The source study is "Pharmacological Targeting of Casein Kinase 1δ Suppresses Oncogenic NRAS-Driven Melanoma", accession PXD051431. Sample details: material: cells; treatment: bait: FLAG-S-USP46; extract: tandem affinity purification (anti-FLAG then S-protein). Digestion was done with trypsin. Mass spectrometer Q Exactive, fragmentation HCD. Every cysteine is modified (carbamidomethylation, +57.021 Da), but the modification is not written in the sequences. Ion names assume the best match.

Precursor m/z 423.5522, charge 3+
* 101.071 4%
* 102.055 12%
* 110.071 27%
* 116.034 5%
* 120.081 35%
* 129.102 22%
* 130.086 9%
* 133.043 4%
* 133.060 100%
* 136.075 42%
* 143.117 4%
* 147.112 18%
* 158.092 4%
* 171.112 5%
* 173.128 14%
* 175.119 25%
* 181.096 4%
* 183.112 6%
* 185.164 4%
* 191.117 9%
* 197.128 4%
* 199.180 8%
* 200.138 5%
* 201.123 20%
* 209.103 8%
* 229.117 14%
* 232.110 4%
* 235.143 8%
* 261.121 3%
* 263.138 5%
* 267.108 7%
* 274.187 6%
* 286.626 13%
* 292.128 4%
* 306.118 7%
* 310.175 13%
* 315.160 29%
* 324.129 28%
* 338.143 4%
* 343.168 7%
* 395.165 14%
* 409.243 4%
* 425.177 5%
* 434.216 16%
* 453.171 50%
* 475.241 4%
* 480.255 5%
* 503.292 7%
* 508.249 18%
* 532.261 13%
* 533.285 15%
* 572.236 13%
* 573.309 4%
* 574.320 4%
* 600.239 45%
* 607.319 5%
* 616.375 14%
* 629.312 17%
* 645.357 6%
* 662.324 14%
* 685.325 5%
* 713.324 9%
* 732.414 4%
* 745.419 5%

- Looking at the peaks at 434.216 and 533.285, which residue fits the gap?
  They sit 99.069 apart, and that matches valine (V) (residue mass 99.068).

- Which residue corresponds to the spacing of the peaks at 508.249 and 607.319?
  Gap 99.070: valine (V), residue mass 99.068.

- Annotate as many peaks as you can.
  324.129 b3 | 110.071 imm H | 175.119 y1 | 508.249 b5 | 434.216 y3 | 533.285 y4 | 395.165 b4 | 662.324 y5 | 102.055 imm E | 209.103 b2 | 306.118 b3-H2O | 274.187 y2 | 480.255 a5 | 607.319 b6 | 133.043 imm C(cam) | 158.092 y1-NH3

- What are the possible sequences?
  AHDALVEVCVR [high, 99%]

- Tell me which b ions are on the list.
  b2, b3, b4, b5 and b6.